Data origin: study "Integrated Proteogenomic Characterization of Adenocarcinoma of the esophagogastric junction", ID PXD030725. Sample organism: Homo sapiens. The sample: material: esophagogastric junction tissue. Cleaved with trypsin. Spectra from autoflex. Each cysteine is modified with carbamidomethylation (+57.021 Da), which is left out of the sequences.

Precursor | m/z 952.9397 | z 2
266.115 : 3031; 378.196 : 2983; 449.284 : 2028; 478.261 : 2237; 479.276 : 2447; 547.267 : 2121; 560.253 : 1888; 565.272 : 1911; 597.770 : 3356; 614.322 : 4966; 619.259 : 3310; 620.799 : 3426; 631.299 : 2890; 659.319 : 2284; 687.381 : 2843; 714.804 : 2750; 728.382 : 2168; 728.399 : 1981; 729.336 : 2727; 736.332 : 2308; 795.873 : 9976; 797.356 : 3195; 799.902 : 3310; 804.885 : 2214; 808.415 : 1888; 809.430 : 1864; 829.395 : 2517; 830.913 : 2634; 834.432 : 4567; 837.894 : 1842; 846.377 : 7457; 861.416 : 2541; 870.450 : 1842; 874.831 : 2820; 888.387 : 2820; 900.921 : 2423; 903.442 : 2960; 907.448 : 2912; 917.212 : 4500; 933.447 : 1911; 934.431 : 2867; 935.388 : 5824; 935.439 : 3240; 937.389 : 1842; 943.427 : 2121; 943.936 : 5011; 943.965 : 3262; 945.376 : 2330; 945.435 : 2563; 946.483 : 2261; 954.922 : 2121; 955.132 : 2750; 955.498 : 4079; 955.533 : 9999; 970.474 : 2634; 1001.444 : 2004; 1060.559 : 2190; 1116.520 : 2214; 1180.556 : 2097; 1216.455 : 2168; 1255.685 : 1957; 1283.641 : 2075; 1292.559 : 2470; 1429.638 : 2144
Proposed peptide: LTYVHNELANMEEDAR, very likely, 90%
Molecular formula: C80H125N23O29S
Calculated mass: 1903.8734 Da
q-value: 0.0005
Species: Homo sapiens
Measured neutral mass: 1903.865 Da
Labelled peaks: 378.196 is b3, 614.322 is b5, 619.259 is y5, 714.804 is y12^2, 728.382 is b6, 935.388 is y8, 943.936 is precursor-H2O^2, 970.474 is b8